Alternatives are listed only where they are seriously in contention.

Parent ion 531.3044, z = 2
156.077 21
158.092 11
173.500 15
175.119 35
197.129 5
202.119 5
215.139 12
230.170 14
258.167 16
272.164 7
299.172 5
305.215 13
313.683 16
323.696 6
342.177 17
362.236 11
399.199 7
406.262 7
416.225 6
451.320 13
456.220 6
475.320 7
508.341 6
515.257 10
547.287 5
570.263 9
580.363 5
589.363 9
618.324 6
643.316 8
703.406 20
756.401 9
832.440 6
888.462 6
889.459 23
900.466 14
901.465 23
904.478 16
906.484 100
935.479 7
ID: [+304.2071]-GINGGPSR, confident
Mods: a TMTpro tag on the N-terminus; Molecular formula: C38[13C]7H77N13[15N]2O14; Error: -0.7 ppm; Explained intensity: 28%; Order taken from the database: P6-S7
What each peak is: y1-NH3 at 158.092, y1 at 175.119, cleaved tag at 305.215, y3-NH3 at 342.177, b1 at 362.236, y4-NH3 at 399.199, y4 at 416.225, y5-NH3 at 456.220, b2 at 475.320, y6-NH3 at 570.263, b3 at 589.363, b5 at 703.406

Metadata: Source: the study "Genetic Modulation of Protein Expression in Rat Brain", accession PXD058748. Sampled organism(s): Rattus norvegicus. Experimental condition: material: whole brain. The digestion used trypsin. Instrument: Orbitrap Fusion; fragmentation: HCD.